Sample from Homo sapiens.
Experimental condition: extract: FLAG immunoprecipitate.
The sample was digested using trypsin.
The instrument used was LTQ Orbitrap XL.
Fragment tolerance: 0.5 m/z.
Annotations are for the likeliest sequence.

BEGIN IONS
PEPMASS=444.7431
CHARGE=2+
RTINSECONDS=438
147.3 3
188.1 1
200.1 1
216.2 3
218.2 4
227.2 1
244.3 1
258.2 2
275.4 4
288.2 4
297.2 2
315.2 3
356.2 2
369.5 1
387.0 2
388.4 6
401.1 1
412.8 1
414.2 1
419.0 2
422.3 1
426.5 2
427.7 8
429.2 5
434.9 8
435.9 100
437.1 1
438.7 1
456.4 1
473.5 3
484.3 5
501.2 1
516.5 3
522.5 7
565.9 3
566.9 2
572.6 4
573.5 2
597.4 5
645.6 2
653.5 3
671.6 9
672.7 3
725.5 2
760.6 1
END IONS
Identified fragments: 147.3 -> y1, 216.2 -> a2, 258.2 -> y2-17, 275.4 -> y2, 388.4 -> y3, 435.9 -> prec-18^2, 484.3 -> b4-17, 516.5 -> y4, 597.4 -> b5-17
Candidate: ENEQLKK [0.75]; alternatively NEEKIQK [0.15]
More than one sequence is compatible with the scan.